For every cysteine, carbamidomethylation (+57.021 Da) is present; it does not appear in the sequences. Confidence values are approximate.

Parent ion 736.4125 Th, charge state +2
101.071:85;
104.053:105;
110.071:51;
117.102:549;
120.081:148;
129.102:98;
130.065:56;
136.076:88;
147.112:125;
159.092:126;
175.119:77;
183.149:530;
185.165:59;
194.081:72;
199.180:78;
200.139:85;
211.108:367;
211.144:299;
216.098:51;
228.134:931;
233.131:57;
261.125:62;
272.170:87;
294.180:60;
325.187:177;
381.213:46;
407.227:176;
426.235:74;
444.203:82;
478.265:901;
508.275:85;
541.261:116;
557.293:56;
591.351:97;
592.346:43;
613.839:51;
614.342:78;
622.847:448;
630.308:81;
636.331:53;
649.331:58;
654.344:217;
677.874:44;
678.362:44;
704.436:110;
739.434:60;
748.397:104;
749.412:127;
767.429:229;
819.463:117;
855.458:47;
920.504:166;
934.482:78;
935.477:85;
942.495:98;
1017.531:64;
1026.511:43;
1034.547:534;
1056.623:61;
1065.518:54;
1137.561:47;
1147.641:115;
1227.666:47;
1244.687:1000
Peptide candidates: {"VQPINTDLIPSFK": "99%"}
Theoretical neutral mass: 1470.8082 Da | Error: +1.5 ppm | Cleavages seen: 11 of 12 | Neutral mass: 1470.810 Da
Peak annotations: 101.071: Q immonium, 120.081: F immonium, 129.102: y1-H2O, 147.112: y1, 183.149: int(PI-CO), 200.139: a2, 211.108: b2-NH3, 211.144: int(PI), 216.098: int(NT), 228.134: b2, 294.180: y2, 325.187: b3, 381.213: y3, 426.235: int(PINT), 478.265: y4, 541.261: int(PINTD), 591.351: y5, 613.839: y11-H2O^2+, 622.847: y11^2+, 636.331: b6-NH3, 654.344: int(PINTDL), 677.874: y12-H2O^2+, 678.362: y12-NH3^2+, 704.436: y6, 819.463: y7, 920.504: y8, 1017.531: y9-NH3, 1034.547: y9, 1147.641: y10, 1227.666: y11-NH3, 1244.687: y11
Apparently also in the isolation window: TPIAHEVWMAQSSFLTPYK, 3+, precursor 736.04. Ions: 407.227: y3, 508.275: y4, 649.331: b6, 748.397: b7, 855.458: y7, 934.482: b8, 942.495: y8, 1065.518: b9

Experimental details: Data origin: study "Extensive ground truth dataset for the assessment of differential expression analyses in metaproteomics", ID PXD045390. Proteolysis was carried out with trypsin. Which instrument and fragmentation? Orbitrap Exploris 480 and HCD.